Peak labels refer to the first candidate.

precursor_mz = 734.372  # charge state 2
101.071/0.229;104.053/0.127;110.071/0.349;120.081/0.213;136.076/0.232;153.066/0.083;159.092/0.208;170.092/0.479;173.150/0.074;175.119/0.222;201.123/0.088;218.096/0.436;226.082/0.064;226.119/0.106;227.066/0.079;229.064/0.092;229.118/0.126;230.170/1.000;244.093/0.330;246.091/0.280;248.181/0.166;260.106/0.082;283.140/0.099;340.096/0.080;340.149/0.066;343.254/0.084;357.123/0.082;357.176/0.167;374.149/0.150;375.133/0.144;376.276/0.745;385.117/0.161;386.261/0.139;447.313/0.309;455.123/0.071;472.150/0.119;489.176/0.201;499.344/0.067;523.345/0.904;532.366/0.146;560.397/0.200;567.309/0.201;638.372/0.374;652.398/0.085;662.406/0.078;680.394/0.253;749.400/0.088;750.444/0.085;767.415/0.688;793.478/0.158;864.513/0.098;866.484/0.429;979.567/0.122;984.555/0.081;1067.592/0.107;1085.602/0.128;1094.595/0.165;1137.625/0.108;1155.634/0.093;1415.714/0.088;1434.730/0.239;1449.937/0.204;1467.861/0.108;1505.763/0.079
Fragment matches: 101.071 [imm Q]; 104.053 [imm M]; 120.081 [imm F]; 218.096 [a2]; 229.064 [b2-17]; 230.170 [intact tag]; 246.091 [b2]; 357.123 [b3-17]; 357.176 [int(QDL)]; 374.149 [b3]; 375.133 [int(MQD)]; 376.276 [y1]; 472.150 [b4-17]; 489.176 [b4]; 523.345 [y2]; 638.372 [y3]; 749.400 [y4-18]; 767.415 [y4]; 866.484 [y5]; 979.567 [y6]; 1094.595 [y7]
Putative IDs:
* NMQDLVEDFK[TMT6plex]	firm
Mods: a TMT 6/10/11-plex tag on K10 | Elemental formula: C61[13C]4H103N14[15N]O21S | Theoretical neutral mass: 1466.7278 Da | Share of listed intensity explained: 52% | Protein: Keratin, type II cytoskeletal 5 (KRT5, P13647) | Protein positions: 246-255

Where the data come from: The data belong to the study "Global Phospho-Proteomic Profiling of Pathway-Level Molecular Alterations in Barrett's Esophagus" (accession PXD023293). The material is from Homo sapiens. Recorded for this sample: material: esophageal biopsy; multiplexed: Barrett's esophagus, paired adjacent normal and non-Barrett's control biopsies. Peptides were produced with trypsin as the protease. Tandem mass spectra were obtained on Q Exactive HF-X. The software merged each recognised isotope cluster into one peak at charge 1.